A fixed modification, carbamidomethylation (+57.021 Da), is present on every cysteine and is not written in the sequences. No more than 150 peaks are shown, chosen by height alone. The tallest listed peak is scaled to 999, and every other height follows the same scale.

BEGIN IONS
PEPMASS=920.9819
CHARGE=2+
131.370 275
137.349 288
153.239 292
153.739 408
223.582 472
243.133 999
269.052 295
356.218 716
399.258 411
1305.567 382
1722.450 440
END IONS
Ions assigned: b2+ +EI 243.133, b3+ +I 356.218
Peptide call: EIILASNNDMASHAVKK (confidence 0.60); else another sequence or form (confidence 0.40)
Observed mass: 1839.949 Da

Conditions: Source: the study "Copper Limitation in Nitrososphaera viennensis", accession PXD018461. The sample was prepared from Nitrososphaera viennensis EN76. Conditions of this sample: strain: EN76; material: cells; treatment: copper limitation (TETA chelator); time: 13 days; extract: TRIzol protein extract. Peptides were generated by digestion with trypsin. The peptides were measured on Q Exactive Plus. The peak lists were processed by MaxQuant, which moves fragments of known charge to their 1+ m/z.